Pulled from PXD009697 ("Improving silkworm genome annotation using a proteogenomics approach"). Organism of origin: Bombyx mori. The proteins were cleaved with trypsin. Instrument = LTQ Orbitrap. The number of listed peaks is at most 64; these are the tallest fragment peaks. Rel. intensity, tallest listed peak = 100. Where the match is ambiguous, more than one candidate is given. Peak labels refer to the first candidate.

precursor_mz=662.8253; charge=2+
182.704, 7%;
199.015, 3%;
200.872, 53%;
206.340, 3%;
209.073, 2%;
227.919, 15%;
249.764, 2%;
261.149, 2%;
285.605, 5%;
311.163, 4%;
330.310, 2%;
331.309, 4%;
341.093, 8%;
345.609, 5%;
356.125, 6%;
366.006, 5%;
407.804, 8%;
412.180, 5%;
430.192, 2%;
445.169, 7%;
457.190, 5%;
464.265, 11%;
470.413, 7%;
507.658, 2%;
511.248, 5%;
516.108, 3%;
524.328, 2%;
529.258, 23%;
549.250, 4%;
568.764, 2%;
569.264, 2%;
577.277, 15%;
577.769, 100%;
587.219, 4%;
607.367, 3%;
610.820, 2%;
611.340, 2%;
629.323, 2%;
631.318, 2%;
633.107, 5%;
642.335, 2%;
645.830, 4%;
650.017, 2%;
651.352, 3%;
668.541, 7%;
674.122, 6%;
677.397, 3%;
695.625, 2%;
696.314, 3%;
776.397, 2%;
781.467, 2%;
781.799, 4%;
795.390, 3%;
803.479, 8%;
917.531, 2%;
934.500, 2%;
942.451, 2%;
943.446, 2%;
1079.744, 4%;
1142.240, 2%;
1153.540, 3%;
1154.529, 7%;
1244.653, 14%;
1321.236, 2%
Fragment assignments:
mz,ion
549.250,y5
696.314,y6 +F
795.390,y7 +V
942.451,y8 +F
1154.529,y10 +PN(+0.98)
577.769,y10++
629.323,b6
776.397,b7 +F
568.764,y10-H2O++
569.264,y10-NH3++
943.446,y8 isotope
Peptide call: VAPN(+0.98)FVFGETN(+0.98)K (uncertain, 40%)